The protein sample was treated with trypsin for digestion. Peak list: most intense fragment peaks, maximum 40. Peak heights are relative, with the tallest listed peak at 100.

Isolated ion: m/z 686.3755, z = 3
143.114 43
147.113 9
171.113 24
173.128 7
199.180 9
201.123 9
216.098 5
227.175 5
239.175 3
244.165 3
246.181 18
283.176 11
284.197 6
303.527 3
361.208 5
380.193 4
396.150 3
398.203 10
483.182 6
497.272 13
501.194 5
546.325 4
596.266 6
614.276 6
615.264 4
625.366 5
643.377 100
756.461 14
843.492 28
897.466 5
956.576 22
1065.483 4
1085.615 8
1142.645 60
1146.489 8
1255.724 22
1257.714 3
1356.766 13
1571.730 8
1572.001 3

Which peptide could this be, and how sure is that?
GILSDNTTLGELSLPGKDVK
Certainty: 0.99

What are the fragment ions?
y1+ 147.11
y2+ 246.18
y3+ 361.21
y5+ 546.33
y6+ 643.38
y7+ 756.46
y8+ 843.49
y9+ 956.58
y10+ 1085.62
y11+ 1142.65
y12+ 1255.72
y13+ 1356.77
b2+ 171.11
b3+ 284.20
y6-H2O+ 625.37
b9-H2O+ 897.47
internal LS-CO 173.13
internal IL-CO 199.18
internal LS 201.12
internal NT 216.10
internal IL 227.18
internal PGK 283.18
internal PGKD 398.20
internal PGKDV 497.27

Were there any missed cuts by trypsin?
1 found, after K17.

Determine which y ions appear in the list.
y1, y2, y3, y5, y6, y7, y8, y9, y10, y11, y12 and y13.

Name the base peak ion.
m/z 643.377 is y6+: the last 6 residues (PGKDVK), charge 1+.

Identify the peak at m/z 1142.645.
You are looking at y11+ at m/z 1142.645, which corresponds to the last 11 residues (GELSLPGKDVK), charge 1+.